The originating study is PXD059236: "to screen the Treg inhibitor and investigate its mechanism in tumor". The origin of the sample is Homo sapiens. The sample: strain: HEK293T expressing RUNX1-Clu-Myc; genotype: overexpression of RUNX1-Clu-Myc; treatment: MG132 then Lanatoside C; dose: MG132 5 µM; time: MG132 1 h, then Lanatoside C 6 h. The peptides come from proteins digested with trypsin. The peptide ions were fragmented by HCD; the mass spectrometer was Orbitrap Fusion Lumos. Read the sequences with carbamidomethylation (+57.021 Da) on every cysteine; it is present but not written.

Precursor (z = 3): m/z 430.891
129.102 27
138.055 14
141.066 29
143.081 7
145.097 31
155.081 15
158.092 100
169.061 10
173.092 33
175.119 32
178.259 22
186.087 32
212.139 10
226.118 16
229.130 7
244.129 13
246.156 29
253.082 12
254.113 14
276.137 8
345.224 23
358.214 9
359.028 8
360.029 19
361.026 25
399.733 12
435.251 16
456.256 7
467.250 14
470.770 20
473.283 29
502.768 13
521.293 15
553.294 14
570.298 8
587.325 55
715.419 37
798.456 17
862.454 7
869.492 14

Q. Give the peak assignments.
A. 175.12 = y1, 246.16 = y2, 345.22 = y3, 473.28 = y4, 587.33 = y5, 715.42 = y6, 358.21 = y6++, 862.45 = y7, 467.25 = y8++, 502.77 = y9++, 553.29 = y10++, 186.09 = b2, 229.13 = y2-NH3, 456.26 = y4-NH3, 570.30 = y5-NH3, 798.46 = y7-CH4SO, 869.49 = y8-CH4SO, 435.25 = y8-CH4SO++, 470.77 = y9-CH4SO++, 521.29 = y10-CH4SO++, 169.06 = b2-NH3, 158.09 = a2, 143.08 = internal AA, 145.10 = internal AT-CO, 155.08 = internal AT-H2O, 173.09 = internal AT, 226.12 = internal ATA-H2O, 244.13 = internal ATA, 276.14 = internal M(+15.99)K

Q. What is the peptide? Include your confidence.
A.
1) NATAAM(+15.99)KNQVAR: 99%

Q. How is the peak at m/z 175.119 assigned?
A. m/z 175.119 is y1: the last residue (R), charge 1+.